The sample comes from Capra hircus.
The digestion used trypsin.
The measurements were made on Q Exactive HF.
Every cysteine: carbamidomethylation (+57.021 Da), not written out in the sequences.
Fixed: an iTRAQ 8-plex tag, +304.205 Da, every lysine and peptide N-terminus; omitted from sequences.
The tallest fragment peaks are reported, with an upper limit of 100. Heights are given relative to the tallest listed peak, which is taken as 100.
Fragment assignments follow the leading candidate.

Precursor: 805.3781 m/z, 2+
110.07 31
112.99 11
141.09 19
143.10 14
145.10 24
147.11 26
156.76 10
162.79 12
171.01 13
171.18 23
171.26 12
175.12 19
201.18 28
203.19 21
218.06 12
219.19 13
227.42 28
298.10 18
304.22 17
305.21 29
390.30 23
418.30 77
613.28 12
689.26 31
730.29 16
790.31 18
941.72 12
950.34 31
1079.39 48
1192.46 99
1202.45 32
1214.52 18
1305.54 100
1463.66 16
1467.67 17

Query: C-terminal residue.
R, that is, arginine.

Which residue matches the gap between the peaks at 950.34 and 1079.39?
A difference of 129.05 is observed; it matches glutamate (E), residue mass 129.04.

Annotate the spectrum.
- y9, 1192.46
- b1, 418.30
- y8, 1079.39
- y5, 689.26
- y7, 950.34
- imm. H, 110.07
- a1, 390.30
- y1, 175.12
- y6, 790.31
- int CG, 218.06

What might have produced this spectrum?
{"IIECTHCGCR": "99%"}

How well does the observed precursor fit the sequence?
Error in ppm: -3.8 (calculated m/z 805.3812).

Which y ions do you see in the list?
y1, y5, y6, y7, y8 and y9.

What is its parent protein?
Protein BUD31 homolog (BUD31, A0A452EQF8), residues 131 to 140 (not unique: other genes encoding it, 2).